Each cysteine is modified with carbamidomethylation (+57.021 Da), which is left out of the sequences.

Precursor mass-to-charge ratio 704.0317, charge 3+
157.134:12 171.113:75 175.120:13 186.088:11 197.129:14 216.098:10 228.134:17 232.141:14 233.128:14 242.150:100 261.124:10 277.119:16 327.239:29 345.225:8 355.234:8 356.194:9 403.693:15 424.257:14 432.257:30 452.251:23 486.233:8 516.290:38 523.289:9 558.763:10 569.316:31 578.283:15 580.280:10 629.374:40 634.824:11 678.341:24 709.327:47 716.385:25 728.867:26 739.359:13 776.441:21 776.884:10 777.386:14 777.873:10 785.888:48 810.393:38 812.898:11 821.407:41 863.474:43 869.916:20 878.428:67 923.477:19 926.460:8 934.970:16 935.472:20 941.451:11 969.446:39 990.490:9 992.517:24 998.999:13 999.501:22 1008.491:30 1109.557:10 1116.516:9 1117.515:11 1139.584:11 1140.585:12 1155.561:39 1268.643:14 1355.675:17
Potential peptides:
1) LGALNANTSLFEYFHSLGR 0.99
Modified residues: none
Formula: C96H144N26O28
Theoretical neutral mass: 2109.0643 Da
Error: +4.2 ppm
Bond coverage: 17 of 18
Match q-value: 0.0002
Protein: 26S proteasome non-ATPase regulatory subunit 2 (WBGene00098470, A0A2A6CAQ7)
Location: 301-319
Organism: Pristionchus pacificus
Observed mass: 2109.073 Da
Stretches of unproven order: E12-Y13
Assignments:
mz,ion
242.150,b3
171.113,b2
878.428,y15++
785.888,y13++
821.407,y14++
1155.561,y9
569.316,y5
432.257,y4
1008.491,y8
327.239,a4
728.867,y12++
716.385,y6
678.341,y11++
452.251,b5-NH3
999.501,y18++ iso1
869.916,y15-NH3++
935.472,y16++ iso1
1355.675,y11
228.134,int LN
277.119,int FE
934.970,y16++
578.283,y9++
232.141,y2
1268.643,y10
777.386,y13-H2O++ iso1
998.999,y18++
175.120,y1
186.088,int NA
812.898,y14-NH3++
634.824,y10++
216.098,int NT
776.884,y13-H2O++
356.194,int GALN
990.490,y8-H2O
523.289,b6-NH3
345.225,y3
926.460,y16-NH3++
355.234,b4

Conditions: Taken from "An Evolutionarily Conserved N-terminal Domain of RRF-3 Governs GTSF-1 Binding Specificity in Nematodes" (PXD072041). Organisms in this study: Caenorhabditis briggsae and Pristionchus pacificus. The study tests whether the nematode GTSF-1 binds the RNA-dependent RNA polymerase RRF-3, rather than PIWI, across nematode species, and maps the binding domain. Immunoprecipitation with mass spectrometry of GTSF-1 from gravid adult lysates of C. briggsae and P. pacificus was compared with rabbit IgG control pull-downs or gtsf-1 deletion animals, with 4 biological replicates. Experimental condition: material: whole animals (gravid adults); genotype: wild type; treatment: IgG control (rabbit IgG); time: adult; extract: immunoprecipitation. The protease used was trypsin. The measurements used Q Exactive Plus as the mass spectrometer and HCD for fragmentation.